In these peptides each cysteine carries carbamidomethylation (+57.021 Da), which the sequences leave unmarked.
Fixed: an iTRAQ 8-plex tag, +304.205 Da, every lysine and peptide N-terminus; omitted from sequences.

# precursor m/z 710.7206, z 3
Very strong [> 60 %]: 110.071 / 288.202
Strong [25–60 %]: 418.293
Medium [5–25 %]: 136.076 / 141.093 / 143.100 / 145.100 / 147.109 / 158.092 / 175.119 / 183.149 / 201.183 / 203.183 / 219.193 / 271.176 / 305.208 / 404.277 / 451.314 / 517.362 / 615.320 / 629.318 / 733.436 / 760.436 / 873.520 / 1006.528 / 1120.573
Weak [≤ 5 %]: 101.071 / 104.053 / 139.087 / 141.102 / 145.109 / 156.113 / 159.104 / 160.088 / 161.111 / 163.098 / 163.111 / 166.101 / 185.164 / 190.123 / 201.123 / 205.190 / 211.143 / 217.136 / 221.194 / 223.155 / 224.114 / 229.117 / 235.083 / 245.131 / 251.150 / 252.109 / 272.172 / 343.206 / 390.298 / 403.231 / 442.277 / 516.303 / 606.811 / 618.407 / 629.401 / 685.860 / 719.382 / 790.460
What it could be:
* IVTDGTDNHLMLLDLR 0.99
Modifications: only the fixed ones; Molecular formula: C85[13C]7H156N25[15N]O29S; Mass error: -2.7 ppm; Matched intensity: 67%; Cleavages seen: 13 of 15; Protein: Serine hydroxymethyltransferase (glyA, B0JPX8); Location: 309-324; Species: Microcystis aeruginosa; Precursor neutral mass: 2129.140 Da
Marked peaks:
* 175.12 = y1
* 288.20 = y2
* 403.23 = y3
* 629.40 = y5
* 760.44 = y6
* 873.52 = y7
* 418.29 = b1
* 517.36 = b2
* 618.41 = b3
* 733.44 = b4
* 790.46 = b5
* 1006.53 = b7
* 1120.57 = b8
* 629.32 = b9^2
* 685.86 = b10^2
* 158.09 = y1-17
* 271.18 = y2-17
* 390.30 = a1
* 201.12 = int. VT
* 217.14 = int. LM-28
* 223.16 = int. HL-28
* 224.11 = int. NH-28
* 229.12 = int. LD
* 245.13 = int. LM
* 251.15 = int. HL
* 252.11 = int. NH
* 104.05 = imm M
* 110.07 = imm H

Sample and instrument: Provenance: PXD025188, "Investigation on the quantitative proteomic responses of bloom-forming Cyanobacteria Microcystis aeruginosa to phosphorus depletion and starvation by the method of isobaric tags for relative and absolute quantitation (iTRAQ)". Sample origin: Microcystis aeruginosa. Cells ground in liquid nitrogen, TCA/acetone precipitation, SDT lysis, FASP trypsin digestion, 8-plex iTRAQ labelling, pooled, SCX fractionation into 15 fractions, C18 nanoLC-MS/MS (60 min) on Q Exactive, positive mode, top-10 HCD. Sample details: strain: FACHB-905; material: cells; medium: BG-11 with varied phosphorus; time: 7 days; mixed conditions: phosphorus 5.4 mg/L (2 replicates), 0.054 mg/L (3 replicates), 0 mg/L (3 replicates); fraction: SCX fraction 9. enzyme=trypsin. For these measurements the instrument was Q Exactive HF and fragmentation was done by HCD.